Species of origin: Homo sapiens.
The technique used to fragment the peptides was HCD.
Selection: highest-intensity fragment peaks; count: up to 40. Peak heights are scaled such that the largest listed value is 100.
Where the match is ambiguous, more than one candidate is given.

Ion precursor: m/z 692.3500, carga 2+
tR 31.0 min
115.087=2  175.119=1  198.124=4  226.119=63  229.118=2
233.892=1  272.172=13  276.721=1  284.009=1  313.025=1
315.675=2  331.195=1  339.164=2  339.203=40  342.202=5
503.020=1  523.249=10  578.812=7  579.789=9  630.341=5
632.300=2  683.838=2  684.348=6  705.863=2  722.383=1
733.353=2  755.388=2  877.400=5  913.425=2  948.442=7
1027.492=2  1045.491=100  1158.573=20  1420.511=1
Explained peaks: 175.119 [y1 +R], 272.172 [y2 +P], 632.300 [y6], 733.353 [y7 +T], 877.400 [y9 +GS], 948.442 [y10 +A], 1045.491 [y11 +P], 523.249 [y11++], 1158.573 [y12 +L], 579.789 [y12++], 226.119 [b2 +PQ], 339.203 [b3 +L], 198.124 [a2], 683.838 [precursor-NH3++]
Best hit: PQLPAGSTSGSEPR
Confidence in the match: high, 99%
Modifications: none; Elemental formula: C57H94N18O22; Monoisotopic mass: 1382.6790 Da; Precursor error: +4.7 ppm; Bonds covered: 8 of 13; Source protein: Putative uncharacterized protein LINC02875 (LINC02875, Q86X59); Location: 162-175; Stretches of unproven order: P1-Q2, G6-S7, S9-E12